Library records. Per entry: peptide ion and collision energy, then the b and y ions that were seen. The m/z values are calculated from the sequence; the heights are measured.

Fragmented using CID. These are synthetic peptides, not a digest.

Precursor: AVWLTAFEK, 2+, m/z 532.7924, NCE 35
m=171.113;h=9 b2
m=357.192;h=13 b3
m=423.224;h=7 y3
m=447.740;h=100 y7++
m=470.276;h=19 b4
m=494.261;h=12 y4
m=497.274;h=2 y8++
m=571.324;h=8 b5
m=595.309;h=34 y5
m=642.361;h=4 b6
m=708.393;h=22 y6
m=789.429;h=2 b7
m=894.472;h=72 y7
m=918.472;h=4 b8

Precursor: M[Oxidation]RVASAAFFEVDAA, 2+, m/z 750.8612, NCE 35
m=276.119;h=2 y3
m=375.187;h=3 y4
m=403.212;h=2 b3
m=425.716;h=1 b8++
m=474.249;h=4 b4
m=499.250;h=5 b9++
m=504.230;h=7 y5
m=561.281;h=3 b5
m=563.771;h=31 b10++
m=613.305;h=23 b11++
m=632.318;h=13 b6
m=651.298;h=11 y6
m=670.819;h=100 b12++
m=677.344;h=2 y13++
m=703.356;h=16 b7
m=706.337;h=77 b13++
m=798.367;h=4 y7
m=850.424;h=26 b8
m=869.404;h=2 y8
m=940.441;h=2 y9
m=997.492;h=20 b9
m=1027.473;h=2 y10
m=1098.510;h=1 y11
m=1126.535;h=14 b10
m=1225.603;h=10 b11
m=1340.630;h=1 b12

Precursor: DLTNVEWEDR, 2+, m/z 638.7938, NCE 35
m=229.118;h=7 b2
m=290.146;h=14 y2
m=330.166;h=8 b3
m=367.659;h=1 y5++
m=419.188;h=22 y3
m=444.209;h=7 b4
m=474.215;h=2 y7++
m=524.738;h=47 y8++
m=543.277;h=51 b5
m=581.280;h=5 y9++
m=605.268;h=46 y4
m=672.320;h=19 b6
m=734.310;h=100 y5
m=833.379;h=26 y6
m=858.399;h=11 b7
m=947.422;h=27 y7
m=987.442;h=8 b8
m=1048.469;h=29 y8
m=1102.469;h=4 b9

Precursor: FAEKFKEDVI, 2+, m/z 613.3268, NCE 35
m=219.113;h=16 b2
m=231.170;h=3 y2
m=346.197;h=1 y3
m=348.155;h=8 b3
m=439.753;h=3 y7++
m=440.732;h=3 b7++
m=475.240;h=1 y4
m=476.250;h=8 b4
m=498.245;h=23 b8++
m=504.274;h=10 y8++
m=539.793;h=14 y9++
m=547.779;h=100 b9++
m=603.335;h=8 y5
m=623.319;h=10 b5
m=750.403;h=20 y6
m=751.414;h=14 b6
m=878.498;h=15 y7
m=880.456;h=7 b7
m=995.483;h=14 b8
m=1007.541;h=8 y8
m=1078.578;h=1 y9
m=1094.552;h=7 b9

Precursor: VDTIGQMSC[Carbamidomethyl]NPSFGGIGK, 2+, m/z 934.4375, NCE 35
m=316.150;h=5 b3
m=317.218;h=2 y3
m=374.240;h=14 y4
m=429.234;h=7 b4
m=431.261;h=30 y5
m=486.256;h=2 b5
m=518.748;h=11 y10++
m=562.264;h=2 y11++
m=578.330;h=25 y6
m=614.314;h=11 b6
m=627.784;h=5 y12++
m=665.362;h=11 y7
m=691.813;h=5 y13++
m=720.324;h=18 y14++
m=745.355;h=23 b7
m=762.414;h=91 y8
m=776.866;h=20 y15++
m=827.390;h=41 y16++
m=832.387;h=23 b8
m=876.457;h=50 y9
m=884.903;h=9 y17++
m=992.418;h=11 b9
m=1036.488;h=57 y10
m=1106.460;h=41 b10
m=1123.520;h=100 y11
m=1203.513;h=5 b11
m=1254.561;h=52 y12
m=1290.545;h=9 b12
m=1382.619;h=14 y13
m=1437.614;h=23 b13
m=1439.641;h=57 y14
m=1494.635;h=9 b14
m=1551.657;h=5 b15
m=1552.725;h=5 y15
m=1664.741;h=25 b16
m=1721.762;h=11 b17

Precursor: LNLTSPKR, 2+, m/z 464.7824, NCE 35
m=175.119;h=7 y1
m=228.134;h=67 b2
m=294.677;h=3 y5++
m=303.214;h=2 y2
m=341.218;h=17 b3
m=351.219;h=43 y6++
m=400.267;h=24 y3
m=408.240;h=50 y7++
m=442.266;h=14 b4
m=487.299;h=44 y4
m=529.298;h=2 b5
m=588.346;h=100 y5
m=701.430;h=61 y6
m=754.446;h=4 b7
m=815.473;h=6 y7

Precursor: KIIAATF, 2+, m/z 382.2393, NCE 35
m=166.086;h=48 y1
m=242.186;h=5 b2
m=249.176;h=1 b5++
m=267.134;h=41 y2
m=299.700;h=3 b6++
m=338.171;h=8 y3
m=355.270;h=30 b3
m=409.208;h=27 y4
m=426.307;h=12 b4
m=497.345;h=55 b5
m=522.292;h=11 y5
m=598.392;h=100 b6